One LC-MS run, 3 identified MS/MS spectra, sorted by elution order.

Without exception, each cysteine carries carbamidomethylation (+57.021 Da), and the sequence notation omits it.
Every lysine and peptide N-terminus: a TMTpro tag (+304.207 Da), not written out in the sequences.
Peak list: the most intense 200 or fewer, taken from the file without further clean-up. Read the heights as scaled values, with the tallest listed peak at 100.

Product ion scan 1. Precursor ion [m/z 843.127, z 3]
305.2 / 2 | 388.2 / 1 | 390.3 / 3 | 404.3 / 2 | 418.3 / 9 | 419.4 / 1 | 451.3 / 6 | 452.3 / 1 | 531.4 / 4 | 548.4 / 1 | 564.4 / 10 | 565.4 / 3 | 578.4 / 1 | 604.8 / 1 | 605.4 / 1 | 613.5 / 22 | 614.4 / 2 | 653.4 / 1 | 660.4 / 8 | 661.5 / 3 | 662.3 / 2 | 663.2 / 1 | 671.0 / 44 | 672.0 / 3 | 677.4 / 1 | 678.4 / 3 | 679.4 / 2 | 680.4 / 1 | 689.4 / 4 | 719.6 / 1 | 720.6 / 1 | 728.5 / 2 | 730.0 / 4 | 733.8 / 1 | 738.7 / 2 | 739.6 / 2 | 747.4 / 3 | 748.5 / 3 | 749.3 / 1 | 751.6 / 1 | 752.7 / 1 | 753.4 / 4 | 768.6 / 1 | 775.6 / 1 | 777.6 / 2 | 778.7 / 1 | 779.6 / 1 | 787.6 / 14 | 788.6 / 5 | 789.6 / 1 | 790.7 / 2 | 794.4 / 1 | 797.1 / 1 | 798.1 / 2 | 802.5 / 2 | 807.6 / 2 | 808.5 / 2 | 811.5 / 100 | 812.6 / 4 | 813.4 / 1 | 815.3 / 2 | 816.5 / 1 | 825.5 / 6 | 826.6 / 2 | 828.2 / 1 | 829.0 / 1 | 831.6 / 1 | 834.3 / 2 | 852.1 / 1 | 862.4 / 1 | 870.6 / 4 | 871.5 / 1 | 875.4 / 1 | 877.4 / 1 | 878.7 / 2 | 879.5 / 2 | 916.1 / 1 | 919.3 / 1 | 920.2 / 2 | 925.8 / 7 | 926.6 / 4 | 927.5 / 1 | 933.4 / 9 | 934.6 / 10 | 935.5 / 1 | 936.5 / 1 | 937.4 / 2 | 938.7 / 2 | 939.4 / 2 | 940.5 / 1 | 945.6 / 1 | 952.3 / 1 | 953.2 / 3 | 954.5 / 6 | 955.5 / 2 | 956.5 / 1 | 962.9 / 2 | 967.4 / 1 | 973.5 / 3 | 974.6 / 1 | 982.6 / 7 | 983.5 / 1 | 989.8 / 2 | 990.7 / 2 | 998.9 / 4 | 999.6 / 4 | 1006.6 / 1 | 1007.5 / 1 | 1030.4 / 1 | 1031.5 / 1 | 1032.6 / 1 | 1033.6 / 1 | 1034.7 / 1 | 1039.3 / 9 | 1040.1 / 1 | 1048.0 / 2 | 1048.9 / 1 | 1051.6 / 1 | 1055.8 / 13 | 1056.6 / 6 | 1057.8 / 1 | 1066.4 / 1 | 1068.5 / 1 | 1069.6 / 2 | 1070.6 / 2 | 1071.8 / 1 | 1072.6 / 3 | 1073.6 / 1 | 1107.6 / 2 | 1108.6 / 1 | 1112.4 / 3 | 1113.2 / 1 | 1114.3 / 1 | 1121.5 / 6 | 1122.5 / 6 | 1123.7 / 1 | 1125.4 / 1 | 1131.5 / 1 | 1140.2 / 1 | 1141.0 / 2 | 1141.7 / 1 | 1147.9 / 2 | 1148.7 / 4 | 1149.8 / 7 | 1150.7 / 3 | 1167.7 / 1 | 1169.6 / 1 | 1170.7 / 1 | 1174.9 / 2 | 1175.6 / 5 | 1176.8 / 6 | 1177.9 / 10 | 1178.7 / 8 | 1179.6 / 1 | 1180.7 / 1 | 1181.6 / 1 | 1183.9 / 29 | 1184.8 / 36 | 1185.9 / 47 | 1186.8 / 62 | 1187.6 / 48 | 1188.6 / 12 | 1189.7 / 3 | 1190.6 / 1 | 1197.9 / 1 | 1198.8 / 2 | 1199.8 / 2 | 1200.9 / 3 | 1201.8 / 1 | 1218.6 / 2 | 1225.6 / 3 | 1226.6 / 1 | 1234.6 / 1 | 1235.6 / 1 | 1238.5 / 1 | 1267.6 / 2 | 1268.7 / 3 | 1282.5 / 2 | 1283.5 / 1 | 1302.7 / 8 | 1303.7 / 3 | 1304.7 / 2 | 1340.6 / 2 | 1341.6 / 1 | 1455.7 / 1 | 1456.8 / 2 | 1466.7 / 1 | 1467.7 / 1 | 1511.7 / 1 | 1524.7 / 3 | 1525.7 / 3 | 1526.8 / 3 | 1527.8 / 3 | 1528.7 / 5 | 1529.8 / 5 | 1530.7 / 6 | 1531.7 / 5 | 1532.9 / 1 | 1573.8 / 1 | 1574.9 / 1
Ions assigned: 451.3 is y1 +K, 564.4 is y2 +L, 678.4 is y3 +N, 825.5 is y4 +F, 954.5 is y5 +E, 1069.6 is y6 +D, 1225.6 is y7 +R, 613.5 is y7²⁺, 1340.6 is y8 +D, 671.0 is y8²⁺, 728.5 is y9²⁺ +D, 870.6 is y12²⁺ +GQV, 934.6 is y13²⁺ +Q, 1055.8 is y15²⁺ +LE, 418.3 is b1 +L, 531.4 is b2 +L, 660.4 is b3 +E, 973.5 is b6 +QGQ, 1072.6 is b7 +V, 1302.7 is b9 +DD, 730.0 is b10²⁺ +R, 787.6 is b11²⁺ +D, 982.6 is b14²⁺ +EFN, 1039.3 is b15²⁺ +L, 808.5 is y4-NH3, 390.3 is a1, 419.4 is b1 13C, 452.3 is y1 13C, 565.4 is y2 13C, 826.6 is y4 13C, 974.6 is b6 13C, 1070.6 is y6 13C, 1073.6 is b7 13C, 1226.6 is y7 13C, 1303.7 is b9 13C, 1341.6 is y8 13C
Proposed peptides:
#1 LLEQGQVDDRDEFNLK	99%

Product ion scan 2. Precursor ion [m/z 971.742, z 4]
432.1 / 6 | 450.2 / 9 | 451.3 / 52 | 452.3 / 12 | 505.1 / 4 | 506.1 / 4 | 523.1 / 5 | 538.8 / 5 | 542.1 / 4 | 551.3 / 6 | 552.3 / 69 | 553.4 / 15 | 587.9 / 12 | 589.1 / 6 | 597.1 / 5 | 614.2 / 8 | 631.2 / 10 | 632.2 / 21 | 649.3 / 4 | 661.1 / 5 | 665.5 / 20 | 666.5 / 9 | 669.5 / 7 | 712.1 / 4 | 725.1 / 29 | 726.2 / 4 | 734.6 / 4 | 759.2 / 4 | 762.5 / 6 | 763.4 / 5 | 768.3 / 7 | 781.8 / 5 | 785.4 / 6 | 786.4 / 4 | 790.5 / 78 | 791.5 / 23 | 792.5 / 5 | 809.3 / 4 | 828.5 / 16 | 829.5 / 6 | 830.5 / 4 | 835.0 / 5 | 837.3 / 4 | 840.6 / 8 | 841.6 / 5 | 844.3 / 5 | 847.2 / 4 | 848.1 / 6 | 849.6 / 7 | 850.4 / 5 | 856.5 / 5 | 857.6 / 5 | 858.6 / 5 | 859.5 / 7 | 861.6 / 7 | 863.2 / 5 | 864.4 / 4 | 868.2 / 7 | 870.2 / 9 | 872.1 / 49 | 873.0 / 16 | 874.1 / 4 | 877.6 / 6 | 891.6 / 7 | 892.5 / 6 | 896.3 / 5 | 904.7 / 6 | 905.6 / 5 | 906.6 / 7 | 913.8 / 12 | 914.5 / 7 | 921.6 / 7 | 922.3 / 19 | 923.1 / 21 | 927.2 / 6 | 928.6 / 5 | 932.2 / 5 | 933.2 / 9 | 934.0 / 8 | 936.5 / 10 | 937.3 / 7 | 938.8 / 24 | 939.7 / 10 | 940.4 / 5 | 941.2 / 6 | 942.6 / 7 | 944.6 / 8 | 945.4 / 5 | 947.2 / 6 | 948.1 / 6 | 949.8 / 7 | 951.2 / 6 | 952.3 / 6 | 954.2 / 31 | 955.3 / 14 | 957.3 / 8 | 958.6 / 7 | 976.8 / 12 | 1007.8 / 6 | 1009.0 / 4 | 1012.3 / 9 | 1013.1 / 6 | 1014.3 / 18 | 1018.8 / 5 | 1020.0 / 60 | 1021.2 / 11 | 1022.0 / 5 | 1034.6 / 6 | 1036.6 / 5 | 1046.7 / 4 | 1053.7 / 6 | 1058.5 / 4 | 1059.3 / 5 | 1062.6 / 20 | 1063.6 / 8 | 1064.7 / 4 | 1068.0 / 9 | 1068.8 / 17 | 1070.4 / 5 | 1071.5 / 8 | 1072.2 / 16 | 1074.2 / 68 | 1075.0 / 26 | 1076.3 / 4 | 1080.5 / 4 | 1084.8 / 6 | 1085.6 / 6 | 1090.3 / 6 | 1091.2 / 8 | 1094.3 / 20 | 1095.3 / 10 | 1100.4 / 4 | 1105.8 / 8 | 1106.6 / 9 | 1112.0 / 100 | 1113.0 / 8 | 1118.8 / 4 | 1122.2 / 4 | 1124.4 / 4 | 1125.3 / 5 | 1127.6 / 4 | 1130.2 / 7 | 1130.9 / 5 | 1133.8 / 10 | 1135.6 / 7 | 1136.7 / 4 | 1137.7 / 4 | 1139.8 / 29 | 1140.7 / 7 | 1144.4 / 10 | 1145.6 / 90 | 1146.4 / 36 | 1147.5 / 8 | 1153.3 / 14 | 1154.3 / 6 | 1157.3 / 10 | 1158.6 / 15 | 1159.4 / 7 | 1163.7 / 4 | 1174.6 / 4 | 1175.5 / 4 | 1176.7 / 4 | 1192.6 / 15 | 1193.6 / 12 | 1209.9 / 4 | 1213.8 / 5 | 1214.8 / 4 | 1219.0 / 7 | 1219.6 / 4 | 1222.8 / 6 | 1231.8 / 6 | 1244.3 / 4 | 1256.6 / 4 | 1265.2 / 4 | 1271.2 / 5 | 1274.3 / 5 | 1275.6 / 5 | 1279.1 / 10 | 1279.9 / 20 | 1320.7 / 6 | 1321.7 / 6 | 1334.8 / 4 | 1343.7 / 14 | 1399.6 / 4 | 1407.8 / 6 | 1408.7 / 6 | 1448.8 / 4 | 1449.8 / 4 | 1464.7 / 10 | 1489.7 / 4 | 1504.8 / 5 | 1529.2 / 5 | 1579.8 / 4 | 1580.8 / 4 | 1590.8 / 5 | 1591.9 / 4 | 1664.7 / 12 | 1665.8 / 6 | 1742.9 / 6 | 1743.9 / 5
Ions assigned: 451.3 is y1 +K, 552.3 is y2 +T, 665.5 is y3 +L, 828.5 is y4 +Y, 1071.5 is y15²⁺, 1153.3 is y16²⁺ +Y, 649.3 is b3 +NTE, 762.5 is b4 +L, 891.6 is b5 +E, 1192.6 is b8 +DSV, 1320.7 is b9 +Q, 1448.8 is b10 +Q, 1579.8 is b11 +M, 790.5 is b11²⁺, 1742.9 is b12 +Y, 872.1 is b12²⁺, 922.3 is b13²⁺ +T, 1094.3 is b16²⁺ +TNQ, 1158.6 is b17²⁺ +E, 1279.1 is b19²⁺ +QL, 1012.3 is y14-H2O²⁺, 913.8 is y12²⁺ or b13-H2O²⁺, 1021.2 is y14²⁺ or b15-H2O²⁺, 452.3 is y1 13C, 553.4 is y2 13C, 666.5 is y3 13C, 829.5 is y4 13C, 1193.6 is b8 13C, 1449.8 is b10 13C, 1580.8 is b11 13C, 1743.9 is b12 13C
Proposed peptides:
#1 NTELEDSVQQMYTTNQEQLQEIEYLTK	99%

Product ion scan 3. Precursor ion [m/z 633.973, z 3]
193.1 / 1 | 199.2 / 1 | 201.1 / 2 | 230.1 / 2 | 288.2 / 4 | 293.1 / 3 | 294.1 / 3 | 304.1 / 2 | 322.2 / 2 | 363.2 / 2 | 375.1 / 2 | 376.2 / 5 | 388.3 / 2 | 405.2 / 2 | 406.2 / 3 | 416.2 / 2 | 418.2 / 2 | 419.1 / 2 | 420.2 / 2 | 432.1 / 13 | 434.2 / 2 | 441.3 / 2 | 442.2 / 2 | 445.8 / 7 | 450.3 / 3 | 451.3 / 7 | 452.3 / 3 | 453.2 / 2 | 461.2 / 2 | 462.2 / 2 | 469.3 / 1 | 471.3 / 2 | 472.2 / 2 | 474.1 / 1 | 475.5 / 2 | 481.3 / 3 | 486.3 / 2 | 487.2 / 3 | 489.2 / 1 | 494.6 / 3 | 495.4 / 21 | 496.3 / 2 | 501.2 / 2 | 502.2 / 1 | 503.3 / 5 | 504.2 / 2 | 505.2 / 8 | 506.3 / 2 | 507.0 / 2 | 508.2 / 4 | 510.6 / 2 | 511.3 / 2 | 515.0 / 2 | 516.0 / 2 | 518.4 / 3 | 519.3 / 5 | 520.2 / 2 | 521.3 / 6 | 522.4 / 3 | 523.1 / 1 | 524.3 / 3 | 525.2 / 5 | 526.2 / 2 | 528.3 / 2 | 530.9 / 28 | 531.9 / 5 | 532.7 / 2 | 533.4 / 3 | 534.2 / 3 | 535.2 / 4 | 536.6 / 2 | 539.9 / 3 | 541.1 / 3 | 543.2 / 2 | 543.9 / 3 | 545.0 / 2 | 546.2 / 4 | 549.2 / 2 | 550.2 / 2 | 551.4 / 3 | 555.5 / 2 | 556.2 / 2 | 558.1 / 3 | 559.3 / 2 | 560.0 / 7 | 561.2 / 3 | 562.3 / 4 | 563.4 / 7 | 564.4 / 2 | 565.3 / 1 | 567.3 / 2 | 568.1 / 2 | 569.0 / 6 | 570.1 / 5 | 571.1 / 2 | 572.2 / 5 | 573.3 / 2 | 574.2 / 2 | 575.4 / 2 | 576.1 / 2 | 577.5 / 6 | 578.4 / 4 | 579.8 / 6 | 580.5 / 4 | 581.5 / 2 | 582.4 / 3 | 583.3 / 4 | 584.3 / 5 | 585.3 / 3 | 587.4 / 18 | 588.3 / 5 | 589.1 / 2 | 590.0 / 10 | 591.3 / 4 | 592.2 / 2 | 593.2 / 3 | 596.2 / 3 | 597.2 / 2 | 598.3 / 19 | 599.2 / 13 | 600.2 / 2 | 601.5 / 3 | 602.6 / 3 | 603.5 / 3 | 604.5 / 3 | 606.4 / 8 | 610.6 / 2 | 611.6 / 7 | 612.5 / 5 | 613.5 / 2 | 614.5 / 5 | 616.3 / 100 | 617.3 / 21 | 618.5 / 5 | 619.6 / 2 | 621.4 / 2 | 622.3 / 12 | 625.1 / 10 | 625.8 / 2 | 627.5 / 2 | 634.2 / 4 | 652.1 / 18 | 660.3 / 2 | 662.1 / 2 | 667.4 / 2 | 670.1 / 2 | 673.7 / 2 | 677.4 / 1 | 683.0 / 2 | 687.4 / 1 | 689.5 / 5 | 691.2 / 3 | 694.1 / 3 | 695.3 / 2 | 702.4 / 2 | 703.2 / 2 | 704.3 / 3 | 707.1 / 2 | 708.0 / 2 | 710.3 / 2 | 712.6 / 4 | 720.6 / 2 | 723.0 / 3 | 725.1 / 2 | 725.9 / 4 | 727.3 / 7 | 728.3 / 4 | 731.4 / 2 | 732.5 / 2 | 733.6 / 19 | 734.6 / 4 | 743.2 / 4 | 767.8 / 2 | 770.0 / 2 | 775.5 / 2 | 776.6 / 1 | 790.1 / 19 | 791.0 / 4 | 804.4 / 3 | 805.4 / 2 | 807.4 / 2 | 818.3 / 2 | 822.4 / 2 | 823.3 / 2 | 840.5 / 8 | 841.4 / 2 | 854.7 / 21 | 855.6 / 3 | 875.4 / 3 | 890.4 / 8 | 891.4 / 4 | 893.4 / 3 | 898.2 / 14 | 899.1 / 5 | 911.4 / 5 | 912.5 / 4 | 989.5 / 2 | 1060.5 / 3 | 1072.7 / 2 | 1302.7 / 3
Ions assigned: 322.2 is y3 +ESS, 598.3 is y5 +YL, 727.3 is y6 +E, 840.5 is y7 +L, 911.4 is y8 +A, 775.5 is b3 +FCY, 890.4 is b4 +D, 495.4 is b5²⁺ +V, 1060.5 is b6 +A, 530.9 is b6²⁺, 587.4 is b7²⁺ +L, 1302.7 is b8 +E, 652.1 is b8²⁺, 733.6 is b9²⁺ +Y, 790.1 is b10²⁺ +L, 854.7 is b11²⁺ +E, 898.2 is b12²⁺ +S, 728.3 is y6 13C, 776.6 is b3 13C, 841.4 is y7 13C, 891.4 is b4 13C, 912.5 is y8 13C
Proposed peptides:
#1 FCYDVALEYLESS	90%

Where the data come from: The sample originates from Homo sapiens. Conditions of this sample: material: retina (macular punch inferior to fovea); mixed in multiplex: post-mortem interval 12 h and 18 h, 7 donors; fraction: high pH fraction 23% acetonitrile. Digestion: trypsin. These are CID spectra acquired on Orbitrap Eclipse. Fragments were measured at unit resolution, so match them within 0.5 m/z.